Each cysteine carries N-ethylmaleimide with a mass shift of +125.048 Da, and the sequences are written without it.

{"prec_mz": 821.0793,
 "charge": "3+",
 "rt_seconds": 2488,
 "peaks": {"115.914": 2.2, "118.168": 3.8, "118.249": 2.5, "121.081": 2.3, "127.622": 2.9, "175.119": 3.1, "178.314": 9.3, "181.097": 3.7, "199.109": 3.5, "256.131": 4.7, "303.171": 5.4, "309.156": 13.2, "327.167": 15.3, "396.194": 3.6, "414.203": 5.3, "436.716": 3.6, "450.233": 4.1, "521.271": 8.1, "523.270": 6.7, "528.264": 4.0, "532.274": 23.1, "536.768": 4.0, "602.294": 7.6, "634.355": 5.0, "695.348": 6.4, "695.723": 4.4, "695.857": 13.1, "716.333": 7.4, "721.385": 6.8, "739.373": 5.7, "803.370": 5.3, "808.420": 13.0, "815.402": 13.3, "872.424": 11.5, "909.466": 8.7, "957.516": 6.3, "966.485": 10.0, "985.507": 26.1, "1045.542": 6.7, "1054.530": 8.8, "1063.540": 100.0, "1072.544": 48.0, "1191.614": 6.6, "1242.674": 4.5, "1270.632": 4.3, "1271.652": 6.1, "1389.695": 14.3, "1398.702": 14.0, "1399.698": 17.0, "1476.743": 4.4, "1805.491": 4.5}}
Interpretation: TRQTDNVGLSPTQPGTSSLASSTR
Match confidence: confident, 99%
Alternative assignments: none
Theoretical neutral mass: 2460.2205 Da; Precursor mass error: -1.8 ppm; Share of listed intensity explained: 87%; Order not shown by the fragments: T1-D5, P11-T12, S21-T23
Interpreted peaks:
175.12	y1
450.23	y4
521.27	y5
634.36	y6
721.39	y7
808.42	y8
909.47	y9
966.49	y10
1063.54	y11
532.27	y11^2+
1191.61	y12
1389.70	y14
695.35	y14^2+
1476.74	y15
602.29	b5
716.33	b6
815.40	b7
872.42	b8
436.72	b8^2+
985.51	b9
1072.54	b10
536.77	b10^2+
1270.63	b12
1398.70	b13
396.19	y8-NH3^2+
1045.54	y11-H2O
523.27	y11-H2O^2+
1054.53	b10-H2O
528.26	b10-NH3^2+
739.37	b14-H2O^2+
957.52	a9
181.10	internal PT-H2O
199.11	internal PT
256.13	internal PGT
309.16	internal PTQ-H2O
327.17	internal PTQ
414.20	internal SPTQ
1399.70	b13 isotope

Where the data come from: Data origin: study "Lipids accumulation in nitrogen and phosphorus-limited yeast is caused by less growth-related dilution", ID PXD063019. Organisms in this study: Yarrowia lipolytica and Rhodotorula toruloides. Sample details: strain: IFO0880; material: cells; method: label-free data-dependent acquisition, Orbitrap Fusion Lumos. Digestion of the proteins employed trypsin. Fragmentation: HCD.